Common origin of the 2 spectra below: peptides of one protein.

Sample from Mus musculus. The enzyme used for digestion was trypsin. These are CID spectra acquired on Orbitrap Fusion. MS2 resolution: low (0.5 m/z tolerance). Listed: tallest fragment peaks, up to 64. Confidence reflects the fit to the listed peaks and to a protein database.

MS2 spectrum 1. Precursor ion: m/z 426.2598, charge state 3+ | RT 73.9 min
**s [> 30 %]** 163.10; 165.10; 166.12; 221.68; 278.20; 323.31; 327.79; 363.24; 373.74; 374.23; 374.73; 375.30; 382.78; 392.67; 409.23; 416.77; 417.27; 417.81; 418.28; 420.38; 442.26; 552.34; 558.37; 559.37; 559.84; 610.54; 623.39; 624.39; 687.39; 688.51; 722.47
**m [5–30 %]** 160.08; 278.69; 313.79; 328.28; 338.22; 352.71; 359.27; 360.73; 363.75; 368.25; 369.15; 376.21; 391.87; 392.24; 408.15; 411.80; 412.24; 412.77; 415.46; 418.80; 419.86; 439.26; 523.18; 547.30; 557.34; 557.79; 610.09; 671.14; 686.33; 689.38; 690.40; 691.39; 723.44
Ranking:
1. [+304.2054]-HLVALYTR | 0.95
Fragment assignments:
y3: 439.26
y4: 552.34
y5: 623.39
y6: 722.47
b1: 442.26
b1^2: 221.68
b2^2: 278.20
b3^2: 327.79
b4^2: 363.24
y5 isotope: 624.39
y6 isotope: 723.44

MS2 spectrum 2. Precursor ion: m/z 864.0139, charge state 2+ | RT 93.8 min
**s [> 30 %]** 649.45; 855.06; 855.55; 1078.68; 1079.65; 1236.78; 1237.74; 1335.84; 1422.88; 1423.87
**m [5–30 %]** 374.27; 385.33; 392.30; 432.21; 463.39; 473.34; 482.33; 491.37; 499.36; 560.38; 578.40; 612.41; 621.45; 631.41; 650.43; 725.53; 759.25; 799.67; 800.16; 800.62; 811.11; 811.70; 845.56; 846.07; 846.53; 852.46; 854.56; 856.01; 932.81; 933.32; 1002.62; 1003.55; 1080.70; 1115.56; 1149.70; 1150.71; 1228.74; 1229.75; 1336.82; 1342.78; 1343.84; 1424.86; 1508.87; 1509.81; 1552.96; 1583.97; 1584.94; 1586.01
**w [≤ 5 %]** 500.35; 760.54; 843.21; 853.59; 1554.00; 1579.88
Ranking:
1. [+304.2054]-SVSAPQQIINPIR | 0.99
Fragment assignments:
y3: 385.33
y4: 499.36
y5: 612.41
y6: 725.53
y9: 1078.68
y10: 1149.70
y11: 1236.78
y12: 1335.84
b1: 392.30
b2: 491.37
b3: 578.40
b4: 649.45
b7: 1002.62
b8: 1115.56
b9: 1228.74
b10: 1342.78
b12: 1552.96
y4-NH3: 482.33
b2-H2O: 473.34
b3-H2O: 560.38
b4-H2O: 631.41
b11-NH3: 1422.88
a2: 463.39
a4: 621.45
a6: 846.53
prec-H2O^2: 855.06
y4 isotope: 500.35
b4 isotope: 650.43
b7 isotope: 1003.55
y9 isotope: 1079.65
y10 isotope: 1150.71
b9 isotope: 1229.75
y11 isotope: 1237.74
y12 isotope: 1336.82
b10 isotope: 1343.84
b11-NH3 isotope: 1423.87
b12 isotope: 1554.00

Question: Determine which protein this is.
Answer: Insulin receptor substrate 1 (Irs1, P35569).

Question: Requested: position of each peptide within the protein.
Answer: HLVALYTR (82-89), SVSAPQQIINPIR (635-647).

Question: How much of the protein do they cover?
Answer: 21 out of 1233 residues (2%).